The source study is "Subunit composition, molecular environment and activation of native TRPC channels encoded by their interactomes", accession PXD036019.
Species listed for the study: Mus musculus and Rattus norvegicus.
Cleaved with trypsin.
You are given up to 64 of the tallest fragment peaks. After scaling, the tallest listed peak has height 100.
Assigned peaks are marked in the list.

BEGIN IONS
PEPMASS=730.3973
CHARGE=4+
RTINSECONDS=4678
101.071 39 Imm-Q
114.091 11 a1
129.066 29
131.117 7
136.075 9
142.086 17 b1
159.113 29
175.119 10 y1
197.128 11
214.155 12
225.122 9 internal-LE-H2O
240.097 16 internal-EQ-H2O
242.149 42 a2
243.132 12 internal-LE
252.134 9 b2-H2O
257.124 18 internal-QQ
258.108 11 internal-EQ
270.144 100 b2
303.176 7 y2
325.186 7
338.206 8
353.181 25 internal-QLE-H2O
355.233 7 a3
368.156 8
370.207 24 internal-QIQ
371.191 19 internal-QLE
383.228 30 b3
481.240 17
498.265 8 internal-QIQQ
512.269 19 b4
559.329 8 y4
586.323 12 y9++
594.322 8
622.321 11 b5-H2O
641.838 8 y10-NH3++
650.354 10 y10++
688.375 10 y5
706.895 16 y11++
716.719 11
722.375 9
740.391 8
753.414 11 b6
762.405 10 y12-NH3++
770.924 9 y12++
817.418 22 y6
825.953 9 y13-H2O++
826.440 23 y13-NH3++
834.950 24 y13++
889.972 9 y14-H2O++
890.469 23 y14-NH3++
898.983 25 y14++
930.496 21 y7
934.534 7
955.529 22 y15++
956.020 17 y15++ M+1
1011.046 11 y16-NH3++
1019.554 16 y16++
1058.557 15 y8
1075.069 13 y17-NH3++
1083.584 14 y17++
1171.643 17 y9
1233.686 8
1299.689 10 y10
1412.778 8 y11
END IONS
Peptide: [+27.9949]-LQLEQIQQLQQQLQLQLEEQKQR (confidence 65%)